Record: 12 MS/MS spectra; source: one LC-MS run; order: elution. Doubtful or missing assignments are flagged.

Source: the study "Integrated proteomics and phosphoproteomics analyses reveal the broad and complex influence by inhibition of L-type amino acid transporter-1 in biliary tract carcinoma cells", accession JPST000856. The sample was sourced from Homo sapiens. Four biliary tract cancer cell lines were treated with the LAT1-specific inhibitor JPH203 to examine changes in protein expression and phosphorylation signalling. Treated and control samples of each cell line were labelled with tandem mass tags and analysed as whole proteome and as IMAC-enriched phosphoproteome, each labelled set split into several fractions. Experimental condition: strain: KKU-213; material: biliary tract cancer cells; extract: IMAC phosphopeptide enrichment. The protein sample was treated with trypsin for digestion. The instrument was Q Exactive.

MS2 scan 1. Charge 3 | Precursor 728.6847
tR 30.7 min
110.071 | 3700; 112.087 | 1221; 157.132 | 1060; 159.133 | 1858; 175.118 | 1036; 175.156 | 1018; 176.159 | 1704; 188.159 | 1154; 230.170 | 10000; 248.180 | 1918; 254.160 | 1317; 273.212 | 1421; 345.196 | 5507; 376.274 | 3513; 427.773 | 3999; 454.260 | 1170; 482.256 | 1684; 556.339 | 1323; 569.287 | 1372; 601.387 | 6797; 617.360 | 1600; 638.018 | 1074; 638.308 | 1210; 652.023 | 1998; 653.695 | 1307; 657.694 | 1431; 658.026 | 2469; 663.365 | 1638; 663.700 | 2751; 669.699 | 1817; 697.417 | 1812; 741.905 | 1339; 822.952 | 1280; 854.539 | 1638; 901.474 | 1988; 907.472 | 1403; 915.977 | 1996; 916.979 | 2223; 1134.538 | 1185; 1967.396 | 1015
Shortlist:
1. (tmt)-DHSSS(ph)RPSS(ph)PRPQK(tmt) | 50%
2. (tmt)-DHSSSRPS(ph)S(ph)PRPQK(tmt) | 25%
3. (tmt)-DHSS(ph)SRPSS(ph)PRPQK(tmt) | 15%
4. something unlisted | 10%
Positional isomers that this scan does not fully resolve.
Neutral mass: 2183.032 Da
Assigned peaks for the leading candidate:
376.274 y1
601.387 y3
854.539 y5
427.773 y5++
345.196 b1
482.256 b2
569.287 b3
638.308 b4-H2O
454.260 a2
110.071 Imm-H
112.087 Imm-R-NH3
230.170 tag ion

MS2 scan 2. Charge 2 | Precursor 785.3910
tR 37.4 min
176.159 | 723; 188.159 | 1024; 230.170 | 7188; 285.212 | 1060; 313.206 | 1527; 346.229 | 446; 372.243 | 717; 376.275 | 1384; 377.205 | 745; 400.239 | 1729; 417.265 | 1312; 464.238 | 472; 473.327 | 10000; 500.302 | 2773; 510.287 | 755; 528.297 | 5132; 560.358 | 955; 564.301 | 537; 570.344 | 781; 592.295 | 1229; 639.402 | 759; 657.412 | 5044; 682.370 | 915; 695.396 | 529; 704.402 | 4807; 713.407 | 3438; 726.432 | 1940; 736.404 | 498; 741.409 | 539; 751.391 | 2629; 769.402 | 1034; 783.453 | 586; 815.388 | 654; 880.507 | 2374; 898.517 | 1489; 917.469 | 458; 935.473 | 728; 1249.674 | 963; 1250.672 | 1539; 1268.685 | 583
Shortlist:
1. (tmt)-M(ox)SQPGS(ph)PSPK(tmt) | 99%
Mods: a TMT 6/10/11-plex tag on the N-terminus, oxidation on M1, phosphorylation on S6 and a TMT 6/10/11-plex tag on K10; Precursor mass error: -0.1 ppm; Neutral mass: 1568.767 Da
Assigned peaks:
376.275 y1
473.327 y2
560.358 y3
657.412 y4
377.205 b1
464.238 b2
592.295 b3
639.402 y4-H2O
726.432 y5-H3PO4
783.453 y6-H3PO4
880.507 y7-H3PO4
400.239 b2-CH4SO
528.297 b3-CH4SO
682.370 b5-CH4SO
815.388 b6-H3PO4
564.301 a3
736.404 precursor-H3PO4++
230.170 tag ion

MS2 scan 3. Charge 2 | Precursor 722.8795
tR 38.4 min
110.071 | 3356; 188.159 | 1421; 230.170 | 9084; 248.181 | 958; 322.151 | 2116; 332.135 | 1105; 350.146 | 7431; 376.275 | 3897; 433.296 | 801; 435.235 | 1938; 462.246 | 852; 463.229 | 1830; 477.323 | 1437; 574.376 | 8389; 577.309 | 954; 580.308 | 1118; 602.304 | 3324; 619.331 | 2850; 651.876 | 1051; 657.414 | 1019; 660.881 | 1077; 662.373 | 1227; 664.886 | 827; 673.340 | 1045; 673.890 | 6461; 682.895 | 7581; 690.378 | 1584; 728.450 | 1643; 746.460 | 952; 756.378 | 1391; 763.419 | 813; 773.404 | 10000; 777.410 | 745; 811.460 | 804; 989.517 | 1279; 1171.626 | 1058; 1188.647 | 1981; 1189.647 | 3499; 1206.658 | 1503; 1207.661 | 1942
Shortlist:
1. (tmt)-EAYPT(ph)PTK(tmt) | 95%
Mods: a TMT 6/10/11-plex tag on the N-terminus, phosphorylation on T5 and a TMT 6/10/11-plex tag on K8; Precursor mass error: +1.9 ppm; Neutral mass: 1443.744 Da
Assigned peaks:
376.275 y1
477.323 y2
574.376 y3
690.378 b4
657.414 y4-H3PO4
773.404 b5-H3PO4
662.373 a4
673.890 precursor-H3PO4++
230.170 tag ion

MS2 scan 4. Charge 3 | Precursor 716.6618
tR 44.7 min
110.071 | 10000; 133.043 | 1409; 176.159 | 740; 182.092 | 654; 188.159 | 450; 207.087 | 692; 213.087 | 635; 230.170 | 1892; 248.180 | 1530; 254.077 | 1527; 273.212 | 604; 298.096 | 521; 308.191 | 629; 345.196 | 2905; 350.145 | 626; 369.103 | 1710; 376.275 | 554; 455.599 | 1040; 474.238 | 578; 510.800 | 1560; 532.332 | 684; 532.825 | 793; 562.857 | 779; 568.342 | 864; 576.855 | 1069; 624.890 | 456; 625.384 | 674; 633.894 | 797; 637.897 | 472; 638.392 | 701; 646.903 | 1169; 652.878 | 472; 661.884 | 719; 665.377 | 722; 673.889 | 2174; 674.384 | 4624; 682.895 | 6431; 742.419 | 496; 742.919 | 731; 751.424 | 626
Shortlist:
1. (tmt)-DRRPLLTAPDHC(cam)S(ph)DDA | 85%
2. something unlisted | 15%
Mods: a TMT 6/10/11-plex tag on the N-terminus, carbamidomethylation on C12 and phosphorylation on S13; Precursor mass error: -1.6 ppm; Neutral mass: 2146.964 Da
Assigned peaks:
345.196 b1
576.855 b8++
625.384 b9++
682.895 b10++
751.424 b11++
532.332 b7-H2O++
532.825 b7-NH3++
568.342 b8-NH3++
673.889 b10-H2O++
674.384 b10-NH3++
742.419 b11-H2O++
213.087 internal-PD
298.096 internal-HC(cam)
350.145 internal-PDH
110.071 Imm-H
133.043 Imm-C(cam)
230.170 tag ion
742.919 b11-H2O++ M+1

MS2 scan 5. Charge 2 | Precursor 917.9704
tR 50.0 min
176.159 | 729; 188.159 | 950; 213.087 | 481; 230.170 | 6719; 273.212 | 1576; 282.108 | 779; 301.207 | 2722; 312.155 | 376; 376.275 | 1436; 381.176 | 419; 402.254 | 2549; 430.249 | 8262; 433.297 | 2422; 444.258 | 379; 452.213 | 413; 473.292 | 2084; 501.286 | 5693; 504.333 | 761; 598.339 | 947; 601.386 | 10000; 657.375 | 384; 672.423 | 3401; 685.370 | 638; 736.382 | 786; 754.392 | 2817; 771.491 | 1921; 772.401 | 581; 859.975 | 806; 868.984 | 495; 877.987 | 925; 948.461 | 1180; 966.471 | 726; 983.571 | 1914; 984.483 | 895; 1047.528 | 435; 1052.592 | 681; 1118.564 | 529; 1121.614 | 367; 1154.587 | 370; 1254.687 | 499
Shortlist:
1. (tmt)-AEAPSS(ph)PDVAPAGK(tmt) | 99%
Mods: a TMT 6/10/11-plex tag on the N-terminus, phosphorylation on S6 and a TMT 6/10/11-plex tag on K14; Precursor mass error: -0.9 ppm; Neutral mass: 1833.926 Da
Assigned peaks:
376.275 y1
433.297 y2
504.333 y3
601.386 y4
672.423 y5
771.491 y6
983.571 y8
301.207 b1
430.249 b2
501.286 b3
598.339 b4
685.370 b5
1052.592 y9-H3PO4
754.392 b6-H3PO4
966.471 b8-H3PO4
273.212 a1
402.254 a2
473.292 a3
657.375 a5
868.984 precursor-H3PO4++
213.087 internal-PD
312.155 internal-PDV
230.170 tag ion

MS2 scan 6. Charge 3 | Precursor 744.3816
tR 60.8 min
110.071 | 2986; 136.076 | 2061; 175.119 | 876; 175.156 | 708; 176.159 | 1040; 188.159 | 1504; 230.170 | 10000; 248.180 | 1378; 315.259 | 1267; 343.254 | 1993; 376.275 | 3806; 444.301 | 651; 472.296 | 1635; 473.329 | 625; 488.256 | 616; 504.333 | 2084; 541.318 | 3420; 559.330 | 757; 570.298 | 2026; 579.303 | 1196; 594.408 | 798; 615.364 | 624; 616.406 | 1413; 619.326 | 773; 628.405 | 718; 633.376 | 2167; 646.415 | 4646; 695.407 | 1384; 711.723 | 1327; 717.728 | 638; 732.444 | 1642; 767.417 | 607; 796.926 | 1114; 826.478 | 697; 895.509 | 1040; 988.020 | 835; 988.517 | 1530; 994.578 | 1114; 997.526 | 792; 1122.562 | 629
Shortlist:
1. (tmt)-IES(ph)PERTDVYVEQK(tmt) | 95%
Mods: a TMT 6/10/11-plex tag on the N-terminus, phosphorylation on S3 and a TMT 6/10/11-plex tag on K14; Precursor mass error: -2.6 ppm; Neutral mass: 2230.123 Da
Assigned peaks:
376.275 y1
504.333 y2
633.376 y3
732.444 y4
895.509 y5
994.578 y6
796.926 y11++
343.254 b1
472.296 b2
615.364 y3-H2O
541.318 b3-H3PO4
767.417 b5-H3PO4
570.298 b8-H3PO4++
315.259 a1
444.301 a2
711.723 precursor-H3PO4+++
136.076 Imm-Y
230.170 tag ion

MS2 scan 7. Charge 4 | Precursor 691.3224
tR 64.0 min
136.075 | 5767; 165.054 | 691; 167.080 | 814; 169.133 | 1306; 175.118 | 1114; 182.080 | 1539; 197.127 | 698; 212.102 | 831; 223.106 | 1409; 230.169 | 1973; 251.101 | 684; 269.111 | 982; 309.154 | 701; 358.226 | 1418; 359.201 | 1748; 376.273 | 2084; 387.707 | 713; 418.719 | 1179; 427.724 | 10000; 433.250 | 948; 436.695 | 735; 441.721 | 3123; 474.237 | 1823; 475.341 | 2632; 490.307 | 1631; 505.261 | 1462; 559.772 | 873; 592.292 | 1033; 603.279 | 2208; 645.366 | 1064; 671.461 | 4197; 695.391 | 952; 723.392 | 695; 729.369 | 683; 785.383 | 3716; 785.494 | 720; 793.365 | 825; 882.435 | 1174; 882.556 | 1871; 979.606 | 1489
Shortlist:
1. (tmt)-AGM(ox)SS(ph)NQSISSPVLDAVPRT(ph)PSR | 45%
2. (tmt)-AGM(ox)SSNQSISS(ph)PVLDAVPRT(ph)PSR | 20%
3. (tmt)-AGM(ox)SSNQS(ph)ISSPVLDAVPRT(ph)PSR | 10%
4. (tmt)-AGM(ox)SSNQSIS(ph)SPVLDAVPRT(ph)PSR | 5%
5. something unlisted | 20%
Positional isomers that this scan does not fully resolve.
Neutral mass: 2761.260 Da
Assigned peaks for the leading candidate:
175.118 y1
359.201 y3
793.365 y6
358.226 b2
505.261 b3
592.292 b4
695.391 y6-H3PO4
433.250 y8-H3PO4++
645.366 y12-H3PO4++
230.169 tag ion

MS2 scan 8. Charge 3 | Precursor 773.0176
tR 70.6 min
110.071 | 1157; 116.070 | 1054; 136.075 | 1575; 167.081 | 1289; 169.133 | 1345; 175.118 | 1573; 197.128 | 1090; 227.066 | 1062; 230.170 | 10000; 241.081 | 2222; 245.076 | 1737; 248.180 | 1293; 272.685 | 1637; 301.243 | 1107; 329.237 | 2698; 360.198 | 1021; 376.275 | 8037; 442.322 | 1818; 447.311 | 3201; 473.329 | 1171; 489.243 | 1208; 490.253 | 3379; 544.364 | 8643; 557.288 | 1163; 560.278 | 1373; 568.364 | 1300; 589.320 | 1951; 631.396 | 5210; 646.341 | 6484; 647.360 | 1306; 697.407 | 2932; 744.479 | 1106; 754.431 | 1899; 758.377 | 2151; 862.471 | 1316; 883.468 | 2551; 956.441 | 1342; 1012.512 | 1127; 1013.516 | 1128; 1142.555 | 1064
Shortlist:
1. (tmt)-MEVGPFSTGQES(ph)PTAENAR | 90%
2. (tmt)-MEVGPFS(ph)TGQESPTAENAR | 5%
Positional isomers that this scan does not fully resolve.
Mods: a TMT 6/10/11-plex tag on the N-terminus and phosphorylation on S12; Precursor mass error: +0.6 ppm; Neutral mass: 2316.031 Da
Assigned peaks for the leading candidate:
175.118 y1
360.198 y3
489.243 y4
560.278 y5
758.377 y7
490.253 b2
589.320 b3
646.341 b4
956.441 y9-H3PO4
230.170 tag ion

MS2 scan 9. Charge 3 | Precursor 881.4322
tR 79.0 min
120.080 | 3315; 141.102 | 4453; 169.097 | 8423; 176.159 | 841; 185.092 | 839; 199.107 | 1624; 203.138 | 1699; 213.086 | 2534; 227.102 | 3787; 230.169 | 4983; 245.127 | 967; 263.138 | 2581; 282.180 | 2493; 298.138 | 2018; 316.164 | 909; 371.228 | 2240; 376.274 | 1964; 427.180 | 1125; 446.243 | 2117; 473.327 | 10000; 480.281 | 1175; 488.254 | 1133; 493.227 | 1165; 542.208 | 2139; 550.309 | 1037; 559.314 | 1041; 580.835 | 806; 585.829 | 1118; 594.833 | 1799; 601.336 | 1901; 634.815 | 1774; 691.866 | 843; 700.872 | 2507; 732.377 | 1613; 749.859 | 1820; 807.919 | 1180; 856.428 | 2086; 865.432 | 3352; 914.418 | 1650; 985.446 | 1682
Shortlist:
1. (tmt)-TDK(tmt)SS(ph)ASAPDVDDPEAFPALA | 45%
2. (tmt)-TDK(tmt)S(ph)SASAPDVDDPEAFPALA | 35%
3. (tmt)-TDK(tmt)SSAS(ph)APDVDDPEAFPALA | 5%
Positional isomers that this scan does not fully resolve.
Neutral mass: 2641.275 Da
Assigned peaks for the leading candidate:
203.138 y2
371.228 y4
446.243 b2
749.859 b10++
914.418 b13++
480.281 b5-H3PO4++
559.314 b7-H3PO4++
594.833 b8-H3PO4++
634.815 b8-H2O++
700.872 b10-H3PO4++
807.919 b12-H3PO4++
865.432 b13-H3PO4++
282.180 internal-PAL
298.138 internal-PEA
316.164 internal-AFP
427.180 internal-PDVD
542.208 internal-PDVDD
120.080 Imm-F
230.169 tag ion

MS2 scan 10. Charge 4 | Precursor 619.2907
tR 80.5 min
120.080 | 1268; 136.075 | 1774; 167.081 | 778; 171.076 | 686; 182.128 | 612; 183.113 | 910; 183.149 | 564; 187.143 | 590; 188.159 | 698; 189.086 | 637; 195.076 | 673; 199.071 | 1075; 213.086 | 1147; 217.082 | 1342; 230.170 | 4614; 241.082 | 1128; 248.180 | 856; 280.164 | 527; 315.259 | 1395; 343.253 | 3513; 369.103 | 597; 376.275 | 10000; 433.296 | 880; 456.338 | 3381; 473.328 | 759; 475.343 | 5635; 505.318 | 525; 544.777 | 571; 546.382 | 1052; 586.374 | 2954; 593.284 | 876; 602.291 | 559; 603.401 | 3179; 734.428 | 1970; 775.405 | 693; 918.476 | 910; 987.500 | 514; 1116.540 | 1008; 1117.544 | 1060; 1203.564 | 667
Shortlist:
1. (tmt)-IIYDS(ph)DS(ph)ESEETLQVK(tmt) | 25%
2. (tmt)-IIYDS(ph)DSES(ph)EETLQVK(tmt) | 20%
3. (tmt)-IIYDS(ph)DSESEET(ph)LQVK(tmt) | 15%
4. (tmt)-IIYDSDS(ph)ES(ph)EETLQVK(tmt) | 10%
5. something unlisted | 30%
Positional isomers that this scan does not fully resolve.
Neutral mass: 2473.134 Da
Assigned peaks for the leading candidate:
376.275 y1
475.343 y2
603.401 y3
343.253 b1
456.338 b2
734.428 b4
586.374 y3-NH3
918.476 b6-H3PO4
315.259 a1
189.086 internal-ES-CO
199.071 internal-ES-H2O
217.082 internal-ES
136.075 Imm-Y
230.170 tag ion

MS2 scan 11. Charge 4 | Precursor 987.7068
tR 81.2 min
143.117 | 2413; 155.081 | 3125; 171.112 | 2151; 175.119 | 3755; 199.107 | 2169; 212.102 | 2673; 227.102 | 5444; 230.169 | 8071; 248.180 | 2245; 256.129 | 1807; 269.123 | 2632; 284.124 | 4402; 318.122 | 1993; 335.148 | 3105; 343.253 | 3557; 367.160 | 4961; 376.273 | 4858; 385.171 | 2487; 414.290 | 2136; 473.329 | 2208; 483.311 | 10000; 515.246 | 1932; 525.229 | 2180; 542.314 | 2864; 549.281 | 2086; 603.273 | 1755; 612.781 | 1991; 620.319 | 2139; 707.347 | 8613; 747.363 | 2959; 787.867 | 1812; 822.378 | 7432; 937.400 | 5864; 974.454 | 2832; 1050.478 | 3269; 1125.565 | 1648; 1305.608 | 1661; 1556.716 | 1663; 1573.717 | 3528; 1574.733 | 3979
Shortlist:
1. (tmt)-LAS(ph)PS(ph)GSTSSGLEVVAPEGTSAPGGGPGTLDDSATIC(cam)R | 35%
2. (tmt)-LAS(ph)PSGSTSS(ph)GLEVVAPEGTSAPGGGPGTLDDSATIC(cam)R | 15%
3. (tmt)-LAS(ph)PSGS(ph)TSSGLEVVAPEGTSAPGGGPGTLDDSATIC(cam)R | 10%
4. (tmt)-LAS(ph)PSGSTS(ph)SGLEVVAPEGTSAPGGGPGTLDDSATIC(cam)R | 10%
5. something unlisted | 30%
Positional isomers that this scan does not fully resolve.
Neutral mass: 3946.798 Da
Assigned peaks for the leading candidate:
175.119 y1
335.148 y2
549.281 y4
620.319 y5
707.347 y6
822.378 y7
937.400 y8
1050.478 y9
1305.608 y12
1573.717 y16
343.253 b1
414.290 b2
318.122 y2-NH3
483.311 b3-H3PO4
747.363 b5-H3PO4
143.117 internal-GL-CO
155.081 internal-PG
171.112 internal-GL
199.107 internal-PE-CO
212.102 internal-PGG
227.102 internal-PE
256.129 internal-SAP
269.123 internal-PGGG
284.124 internal-PEG
385.171 internal-PEGT
230.169 tag ion
1574.733 y16 M+1

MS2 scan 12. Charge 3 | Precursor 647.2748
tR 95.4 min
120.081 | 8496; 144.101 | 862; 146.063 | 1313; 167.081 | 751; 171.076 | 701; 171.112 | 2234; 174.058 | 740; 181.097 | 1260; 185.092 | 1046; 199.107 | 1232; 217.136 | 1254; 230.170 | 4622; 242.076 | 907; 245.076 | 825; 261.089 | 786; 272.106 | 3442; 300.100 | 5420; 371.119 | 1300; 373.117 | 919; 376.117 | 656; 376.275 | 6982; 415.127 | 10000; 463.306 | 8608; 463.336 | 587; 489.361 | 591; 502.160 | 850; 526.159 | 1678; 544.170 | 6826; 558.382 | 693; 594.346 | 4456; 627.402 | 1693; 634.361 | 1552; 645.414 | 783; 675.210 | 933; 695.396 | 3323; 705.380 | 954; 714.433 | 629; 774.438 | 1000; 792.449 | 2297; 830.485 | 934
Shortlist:
1. (ac)-MS(ph)GDEMIFDPTMSK(tmt) | 99%
Mods: acetylation on the N-terminus, phosphorylation on S2 and a TMT 6/10/11-plex tag on K14; Precursor mass error: +0.4 ppm; Neutral mass: 1938.803 Da
Assigned peaks:
376.275 y1
463.306 y2
594.346 y3
695.396 y4
792.449 y5
174.058 b1
774.438 y5-H2O
300.100 b3-H3PO4
415.127 b4-H3PO4
544.170 b5-H3PO4
675.210 b6-H3PO4
146.063 a1
171.112 internal-PT-CO
181.097 internal-PT-H2O
199.107 internal-PT
245.076 internal-DE
261.089 internal-EM
376.117 internal-DEM
120.081 Imm-F
230.170 tag ion